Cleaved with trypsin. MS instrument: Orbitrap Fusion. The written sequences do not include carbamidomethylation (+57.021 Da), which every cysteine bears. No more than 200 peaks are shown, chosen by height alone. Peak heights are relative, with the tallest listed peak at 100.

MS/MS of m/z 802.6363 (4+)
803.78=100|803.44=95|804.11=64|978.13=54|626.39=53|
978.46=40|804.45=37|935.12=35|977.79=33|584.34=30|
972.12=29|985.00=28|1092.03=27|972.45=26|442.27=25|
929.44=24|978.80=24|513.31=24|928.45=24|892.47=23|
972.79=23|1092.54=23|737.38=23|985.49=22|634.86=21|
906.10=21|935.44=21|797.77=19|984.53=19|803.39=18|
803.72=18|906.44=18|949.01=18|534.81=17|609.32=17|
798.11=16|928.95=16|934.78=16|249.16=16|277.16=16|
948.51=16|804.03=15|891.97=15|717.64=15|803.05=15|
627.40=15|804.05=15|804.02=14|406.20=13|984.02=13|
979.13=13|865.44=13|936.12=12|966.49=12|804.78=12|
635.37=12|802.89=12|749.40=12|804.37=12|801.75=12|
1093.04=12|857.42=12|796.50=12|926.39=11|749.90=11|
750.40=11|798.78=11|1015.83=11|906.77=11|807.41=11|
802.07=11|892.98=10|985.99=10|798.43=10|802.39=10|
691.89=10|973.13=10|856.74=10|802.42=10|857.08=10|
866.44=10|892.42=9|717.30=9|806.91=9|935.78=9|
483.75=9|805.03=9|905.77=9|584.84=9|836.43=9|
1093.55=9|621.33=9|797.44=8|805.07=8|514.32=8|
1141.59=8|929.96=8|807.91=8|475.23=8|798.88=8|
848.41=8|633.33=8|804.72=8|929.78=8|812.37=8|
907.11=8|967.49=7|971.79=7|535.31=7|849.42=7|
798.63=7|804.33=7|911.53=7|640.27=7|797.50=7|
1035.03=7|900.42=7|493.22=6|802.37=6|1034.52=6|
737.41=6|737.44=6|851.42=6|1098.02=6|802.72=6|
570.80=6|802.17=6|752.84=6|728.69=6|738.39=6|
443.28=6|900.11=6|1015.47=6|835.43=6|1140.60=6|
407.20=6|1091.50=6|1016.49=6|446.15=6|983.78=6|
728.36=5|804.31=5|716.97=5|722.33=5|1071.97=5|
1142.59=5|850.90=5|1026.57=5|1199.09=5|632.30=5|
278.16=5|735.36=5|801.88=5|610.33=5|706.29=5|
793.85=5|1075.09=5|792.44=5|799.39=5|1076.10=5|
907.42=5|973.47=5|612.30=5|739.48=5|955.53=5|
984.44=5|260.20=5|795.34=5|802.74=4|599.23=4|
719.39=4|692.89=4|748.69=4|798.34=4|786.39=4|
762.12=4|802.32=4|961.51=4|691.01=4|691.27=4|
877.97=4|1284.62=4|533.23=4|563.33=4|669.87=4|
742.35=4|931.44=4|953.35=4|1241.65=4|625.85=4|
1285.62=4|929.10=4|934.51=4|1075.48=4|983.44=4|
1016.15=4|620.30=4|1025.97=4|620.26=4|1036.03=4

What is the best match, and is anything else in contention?
YLESFGDNVDVLGVHHSTGDVTQQSFDIK - firm

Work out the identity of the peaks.
260.20 y2 | 609.32 y5 | 737.38 y6 | 865.44 y7 | 966.49 y8 | 483.75 y8^2 | 928.45 y17^2 | 985.00 y18^2 | 1034.52 y19^2 | 1092.03 y20^2 | 728.36 y20^3 | 799.39 y22^3 | 1284.62 y24^2 | 856.74 y24^3 | 905.77 y25^3 | 934.78 y26^3 | 977.79 y27^3 | 1015.47 y28^3 | 277.16 b2 | 406.20 b3 | 493.22 b4 | 926.39 b8 | 1071.97 b20^2 | 983.44 b27^3 | 848.41 y7-NH3 | 475.23 y8-NH3^2 | 249.16 a2 | 278.16 b2 iso1 | 407.20 b3 iso1 | 610.33 y5 iso1 | 728.69 y20^3 iso1 | 738.39 y6 iso1 | 857.08 y24^3 iso1 | 857.42 y24^3 iso2 | 866.44 y7 iso1 | 906.10 y25^3 iso1 | 906.44 y25^3 iso2 | 906.77 y25^3 iso3 | 928.95 y17^2 iso1 | 935.12 y26^3 iso1 | 935.44 y26^3 iso2 | 935.78 y26^3 iso3 | 967.49 y8 iso1 | 978.13 y27^3 iso1 | 978.46 y27^3 iso2 | 978.80 y27^3 iso3 | 983.78 b27^3 iso1 | 985.49 y18^2 iso1 | 985.99 y18^2 iso2 | 1035.03 y19^2 iso1 | 1092.54 y20^2 iso1 | 1093.04 y20^2 iso2
Probable second peptide in the scan: MKDEKPLILVTNDDGILAPGIR, charge 3, m/z 803.44; its peaks: 442.27 y4 | 513.31 y5 | 626.39 y6 | 632.30 b5 | 739.48 y7 | 796.50 y8 | 911.53 y9 | 1140.60 y11 | 1241.65 y12